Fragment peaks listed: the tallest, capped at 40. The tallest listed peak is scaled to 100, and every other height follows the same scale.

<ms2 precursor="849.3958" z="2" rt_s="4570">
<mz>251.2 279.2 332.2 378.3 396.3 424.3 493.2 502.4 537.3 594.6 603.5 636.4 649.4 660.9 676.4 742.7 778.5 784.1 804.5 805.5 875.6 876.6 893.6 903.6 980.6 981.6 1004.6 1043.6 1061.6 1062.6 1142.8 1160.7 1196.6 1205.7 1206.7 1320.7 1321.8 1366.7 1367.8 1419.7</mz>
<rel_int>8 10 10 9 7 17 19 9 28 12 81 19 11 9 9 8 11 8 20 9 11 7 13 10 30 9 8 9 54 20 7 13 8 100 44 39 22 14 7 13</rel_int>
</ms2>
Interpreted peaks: 332.2 (y3), 502.4 (y5), 649.4 (y6), 778.5 (y7), 893.6 (y8), 980.6 (y9), 1205.7 (y11), 603.5 (y11++), 1320.7 (y12), 660.9 (y12++), 1419.7 (y13), 784.1 (y14++), 279.2 (b2), 378.3 (b3), 493.2 (b4), 1196.6 (b10), 1366.7 (b12), 875.6 (y8-H2O), 594.6 (y11-H2O++), 251.2 (a2), 981.6 (y9 M+1), 1206.7 (y11 M+1), 1321.8 (y12 M+1), 1367.8 (b12 M+1)
Call: MFVDPQSDEFGINAK, probability 0.99
Formula: C75H112N18O25S
Monoisotopic mass: 1696.7767 Da
Error: +0.2 ppm
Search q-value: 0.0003
From protein: nicotinate phosphoribosyltransferase (mhp408, Q600P7)
Position in protein: 235-249
Neutral mass: 1696.777 Da

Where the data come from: Organisms in this study: Mesomycoplasma hyopneumoniae 232 and Mycoplasma feriruminatoris. Protein digestion was performed with trypsin. Fragmentation by CID; spectra measured on LTQ Orbitrap Velos. Fragment masses are of low resolution, good to about 0.5 m/z.